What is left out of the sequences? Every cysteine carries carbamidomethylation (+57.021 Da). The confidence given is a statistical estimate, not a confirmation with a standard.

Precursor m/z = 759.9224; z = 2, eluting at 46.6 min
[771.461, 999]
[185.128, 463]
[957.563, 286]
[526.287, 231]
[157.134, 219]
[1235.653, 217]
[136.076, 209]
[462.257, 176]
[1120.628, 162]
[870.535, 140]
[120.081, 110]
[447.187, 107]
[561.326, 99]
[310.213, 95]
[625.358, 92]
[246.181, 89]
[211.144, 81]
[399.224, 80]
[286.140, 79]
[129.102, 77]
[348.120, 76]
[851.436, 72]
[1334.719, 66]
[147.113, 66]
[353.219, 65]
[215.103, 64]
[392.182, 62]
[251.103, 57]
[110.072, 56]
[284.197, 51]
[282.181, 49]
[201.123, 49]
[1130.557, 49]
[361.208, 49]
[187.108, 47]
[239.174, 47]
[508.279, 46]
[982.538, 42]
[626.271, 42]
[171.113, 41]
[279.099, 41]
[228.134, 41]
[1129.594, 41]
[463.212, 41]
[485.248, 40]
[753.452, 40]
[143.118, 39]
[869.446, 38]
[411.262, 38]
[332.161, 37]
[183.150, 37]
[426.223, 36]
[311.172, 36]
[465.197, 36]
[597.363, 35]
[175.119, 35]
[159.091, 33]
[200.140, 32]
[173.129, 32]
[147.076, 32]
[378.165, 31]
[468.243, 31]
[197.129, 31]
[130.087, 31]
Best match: LAVDYSVPLVTN(deam)VK (99%)
Molecular formula: C70H115N15O22 | Calculated monoisotopic mass: 1517.8341 Da | Cleavages seen: 11 of 13 | Precursor neutral mass: 1517.830 Da | Order not fixed by the main ion series: L1-A2, P8-L9
Annotated peaks: 771.46: y7, 185.13: b2, 957.56: y9, 526.29: int. PLVTN(deam), 157.13: a2, 1235.65: y11, 136.08: imm. Y, 462.26: y4, 1120.63: y10, 870.54: y8, 561.33: y5, 310.21: int. VPL, 625.36: int. PLVTN(deam)V, 246.18: y2, 211.14: int. PL, 399.22: b4, 286.14: int. AVD, 129.10: y1-H2O, 1334.72: y12, 147.11: y1, 215.10: int. VD, 251.10: int. YS, 284.20: b3, 201.12: int. VT, 361.21: y3, 187.11: int. SV, 171.11: int. AV, 279.10: int. DY, 753.45: y7-H2O, 143.12: int. AV-CO, 411.26: int. PLVT, 183.15: int. PL-CO, 465.20: int. VDYS, 173.13: int. VT-CO, 378.17: int. VDY, 197.13: int. VP, 130.09: y1-NH3

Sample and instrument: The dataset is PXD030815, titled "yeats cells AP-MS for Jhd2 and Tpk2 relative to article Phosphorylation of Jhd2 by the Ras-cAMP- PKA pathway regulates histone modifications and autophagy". Species of origin: Saccharomyces cerevisiae. Sample details: material: affinity-purified protein complexes from cell lysate; medium: YPD rich medium; time: grown to OD600 1.0; extract: anti-FLAG or IgG bead affinity purification, on-bead trypsin digest. The protease used was trypsin. The spectra come from Q Exactive HF, and fragmentation was by HCD.